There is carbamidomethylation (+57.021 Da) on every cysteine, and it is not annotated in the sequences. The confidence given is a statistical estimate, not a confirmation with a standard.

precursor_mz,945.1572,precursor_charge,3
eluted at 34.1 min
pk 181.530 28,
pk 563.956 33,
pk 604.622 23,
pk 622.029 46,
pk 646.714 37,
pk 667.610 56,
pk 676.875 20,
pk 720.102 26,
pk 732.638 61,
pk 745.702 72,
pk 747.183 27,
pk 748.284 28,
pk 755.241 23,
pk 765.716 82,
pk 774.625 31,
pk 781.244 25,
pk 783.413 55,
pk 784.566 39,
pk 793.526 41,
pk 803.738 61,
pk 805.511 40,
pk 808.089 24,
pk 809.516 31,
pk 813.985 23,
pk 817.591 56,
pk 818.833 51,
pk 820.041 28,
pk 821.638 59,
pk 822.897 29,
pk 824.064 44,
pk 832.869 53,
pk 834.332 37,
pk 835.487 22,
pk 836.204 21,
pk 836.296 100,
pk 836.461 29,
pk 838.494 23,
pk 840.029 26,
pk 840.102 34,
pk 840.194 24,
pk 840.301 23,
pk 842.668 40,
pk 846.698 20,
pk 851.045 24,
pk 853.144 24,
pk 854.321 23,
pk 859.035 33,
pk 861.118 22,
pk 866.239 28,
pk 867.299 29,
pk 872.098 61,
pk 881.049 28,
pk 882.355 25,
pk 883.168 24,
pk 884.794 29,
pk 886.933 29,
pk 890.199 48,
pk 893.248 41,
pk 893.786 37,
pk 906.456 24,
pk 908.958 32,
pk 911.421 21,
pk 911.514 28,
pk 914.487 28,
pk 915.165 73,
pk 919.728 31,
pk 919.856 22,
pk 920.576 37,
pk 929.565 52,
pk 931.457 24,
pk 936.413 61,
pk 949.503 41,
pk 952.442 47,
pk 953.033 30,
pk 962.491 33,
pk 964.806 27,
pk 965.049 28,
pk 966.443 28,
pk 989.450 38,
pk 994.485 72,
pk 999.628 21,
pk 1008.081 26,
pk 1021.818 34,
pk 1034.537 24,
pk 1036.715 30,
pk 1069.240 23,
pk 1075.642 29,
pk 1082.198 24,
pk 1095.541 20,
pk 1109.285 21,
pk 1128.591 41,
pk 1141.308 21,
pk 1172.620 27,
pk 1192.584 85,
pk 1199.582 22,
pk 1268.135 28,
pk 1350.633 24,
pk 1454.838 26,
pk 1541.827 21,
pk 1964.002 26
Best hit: unidentified
Neutral mass: 2832.450 Da

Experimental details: Taxon: Homo sapiens. Sample details: strain: JVM2; material: nuclear protein extract; genotype: BioID2-SOX11 fusion; treatment: doxycycline 0.1 ug/mL and biotin 50 uM; time: 24 h; extract: streptavidin pull-down of biotinylated proteins. Digestion enzyme: trypsin. Fragmentation was carried out by HCD, with Orbitrap Fusion Lumos as the instrument.